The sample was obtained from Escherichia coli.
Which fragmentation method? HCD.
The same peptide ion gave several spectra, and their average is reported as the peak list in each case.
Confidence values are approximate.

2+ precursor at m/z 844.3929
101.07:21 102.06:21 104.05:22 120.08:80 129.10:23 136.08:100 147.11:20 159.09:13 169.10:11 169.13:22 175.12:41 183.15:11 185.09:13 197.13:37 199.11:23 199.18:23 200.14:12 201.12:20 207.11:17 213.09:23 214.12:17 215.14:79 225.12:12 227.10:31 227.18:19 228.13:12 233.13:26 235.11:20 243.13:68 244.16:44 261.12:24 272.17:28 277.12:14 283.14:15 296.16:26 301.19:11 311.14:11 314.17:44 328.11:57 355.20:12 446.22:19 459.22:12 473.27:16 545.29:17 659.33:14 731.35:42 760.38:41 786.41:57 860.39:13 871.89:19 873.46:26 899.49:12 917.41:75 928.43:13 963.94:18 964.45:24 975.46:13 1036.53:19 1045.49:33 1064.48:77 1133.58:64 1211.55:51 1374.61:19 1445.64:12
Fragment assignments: 175.12 y1, 272.17 y2, 446.22 y3, 545.29 y4, 731.35 y6, 860.39 y7, 917.41 y8, 1064.48 y9, 1211.55 y10, 1374.61 y11, 1445.64 y12, 243.13 b2, 314.17 b3, 225.12 b2-18, 296.16 b3-18, 102.06 a1, 215.14 a2, 207.11 int. AY-28, 235.11 int. AY, 283.14 int. YF-28, 311.14 int. YF, 120.08 F immonium, 136.08 Y immonium
Peptide call: EIAYFFGEGEVC(pam)PR (very high, 99%)
Formula: C77H110N18O23S; Theoretical neutral mass: 1686.7712 Da; Matched intensity: 48%; Protein: Nucleoside diphosphate kinase (ndk, P0A763); Position in protein: 128-141